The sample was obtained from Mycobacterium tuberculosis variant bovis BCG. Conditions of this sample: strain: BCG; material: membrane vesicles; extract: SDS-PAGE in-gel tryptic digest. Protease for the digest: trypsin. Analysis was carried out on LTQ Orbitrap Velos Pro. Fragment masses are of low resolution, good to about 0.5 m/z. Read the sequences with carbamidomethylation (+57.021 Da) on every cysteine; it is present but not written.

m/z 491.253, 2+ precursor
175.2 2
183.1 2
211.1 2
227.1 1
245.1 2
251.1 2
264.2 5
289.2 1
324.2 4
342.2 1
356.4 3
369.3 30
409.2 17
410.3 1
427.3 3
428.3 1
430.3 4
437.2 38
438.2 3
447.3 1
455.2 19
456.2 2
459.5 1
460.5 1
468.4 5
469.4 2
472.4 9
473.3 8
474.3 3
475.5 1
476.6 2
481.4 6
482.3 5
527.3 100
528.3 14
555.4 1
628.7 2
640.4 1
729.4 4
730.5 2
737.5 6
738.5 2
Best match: EDPIPPSAR
Assignment confidence: 0.99
Molecular formula: C42H68N12O15
Calculated monoisotopic mass: 980.4927 Da
Bonds covered: 3 of 8
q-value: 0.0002
Protein match: Serine/threonine-protein kinase PknB (pknB, P9WI81)
Residues: 231-239
Protein's organism: Mycobacterium tuberculosis
Matched peaks: 430.3: y(4) | 527.3: y(5) | 264.2: y(5)++ | 737.5: y(7) | 369.3: y(7)++ | 455.2: b(4) | 324.2: b(3)-H2O | 437.2: b(4)-H2O | 456.2: b(4) M+1 | 528.3: y(5) M+1 | 738.5: y(7) M+1